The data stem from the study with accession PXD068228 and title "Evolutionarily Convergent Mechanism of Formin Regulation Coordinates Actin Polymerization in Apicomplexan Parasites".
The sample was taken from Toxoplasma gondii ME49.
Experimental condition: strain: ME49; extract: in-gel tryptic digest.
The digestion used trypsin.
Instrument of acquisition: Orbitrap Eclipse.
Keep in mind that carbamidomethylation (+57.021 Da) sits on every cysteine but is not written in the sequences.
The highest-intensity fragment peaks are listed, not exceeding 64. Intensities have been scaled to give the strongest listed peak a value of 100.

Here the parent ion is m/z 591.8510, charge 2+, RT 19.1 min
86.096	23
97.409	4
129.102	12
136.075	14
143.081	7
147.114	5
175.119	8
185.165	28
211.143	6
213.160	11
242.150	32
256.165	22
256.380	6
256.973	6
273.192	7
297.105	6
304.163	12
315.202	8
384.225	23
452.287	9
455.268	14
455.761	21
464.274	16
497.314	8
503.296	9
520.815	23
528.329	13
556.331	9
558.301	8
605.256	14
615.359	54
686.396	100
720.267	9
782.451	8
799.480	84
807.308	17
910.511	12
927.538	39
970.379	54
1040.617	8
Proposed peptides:
1. AALQLASGRPAK [firm]
Mods: none; Chemical formula: C51H91N17O15; Precursor error: -0.5 ppm; Cleavages seen: 9 of 11; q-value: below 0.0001; Observed mass: 1181.687 Da; Order not fixed by the main ion series: G8-R9, P10-A11
Fragment annotation: 86.096 is immonium L/I | 129.102 is y1-H2O | 143.081 is b2 | 147.114 is y1 | 242.150 is int(LQ) | 256.165 is b3 | 315.202 is y3 | 384.225 is b4 | 455.268 is y9-H2O 2+ | 455.761 is y9-NH3 2+ | 464.274 is y9 2+ | 497.314 is b5 | 520.815 is y10 2+ | 528.329 is y5 | 556.331 is y11 2+ | 615.359 is y6 | 686.396 is y7 | 782.451 is y8-NH3 | 799.480 is y8 | 910.511 is y9-NH3 | 927.538 is y9 | 1040.617 is y10